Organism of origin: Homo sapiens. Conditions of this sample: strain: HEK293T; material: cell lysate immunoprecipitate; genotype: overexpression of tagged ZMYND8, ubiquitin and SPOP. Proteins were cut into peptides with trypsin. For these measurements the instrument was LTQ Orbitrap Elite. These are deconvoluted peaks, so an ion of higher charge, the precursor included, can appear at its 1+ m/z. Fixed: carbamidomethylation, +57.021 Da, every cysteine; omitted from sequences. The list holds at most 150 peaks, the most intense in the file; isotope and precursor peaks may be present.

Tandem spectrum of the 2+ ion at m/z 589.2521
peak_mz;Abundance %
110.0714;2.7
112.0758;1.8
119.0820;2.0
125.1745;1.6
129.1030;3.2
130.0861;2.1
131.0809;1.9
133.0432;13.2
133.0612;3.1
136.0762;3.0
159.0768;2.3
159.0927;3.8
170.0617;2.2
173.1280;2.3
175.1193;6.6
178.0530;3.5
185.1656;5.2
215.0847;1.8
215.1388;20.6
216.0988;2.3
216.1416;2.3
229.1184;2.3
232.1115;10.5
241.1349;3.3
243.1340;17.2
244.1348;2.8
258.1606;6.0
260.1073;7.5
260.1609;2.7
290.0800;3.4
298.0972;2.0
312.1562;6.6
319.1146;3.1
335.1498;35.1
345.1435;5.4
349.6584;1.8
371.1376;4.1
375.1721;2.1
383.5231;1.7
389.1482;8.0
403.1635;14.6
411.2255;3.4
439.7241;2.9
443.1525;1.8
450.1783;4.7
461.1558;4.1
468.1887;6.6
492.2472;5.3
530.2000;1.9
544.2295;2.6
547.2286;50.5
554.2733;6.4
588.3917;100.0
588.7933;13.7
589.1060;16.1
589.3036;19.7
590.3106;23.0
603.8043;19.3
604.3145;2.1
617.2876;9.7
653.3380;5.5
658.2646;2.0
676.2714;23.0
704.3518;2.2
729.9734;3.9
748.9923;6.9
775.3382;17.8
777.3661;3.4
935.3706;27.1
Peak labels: 175.12 (y1+), 335.15 (y2+), 450.18 (y3+), 547.23 (y4+), 676.27 (y5+), 775.34 (y6+), 935.37 (y7+), 468.19 (y7++), 243.13 (b2+), 403.16 (b3+), 530.20 (y4-NH3+), 658.26 (y5-H2O+), 215.14 (a2+), 375.17 (a3+), 229.12 (internal VE), 232.11 (internal CV-CO), 260.11 (internal CV), 290.08 (internal EC), 371.14 (internal ECV-H2O), 389.15 (internal ECV), 133.04 (immonium C(cam)), 216.14 (a2+ M+1), 244.13 (b2+ M+1)
Call: LECVEPN[+0.9840]CR (near certain, 99%)
Modified residues: deamidation on N7; Bond coverage: 7 of 8; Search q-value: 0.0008; Precursor neutral mass: 1176.490 Da; Stretches of unproven order: L1-E2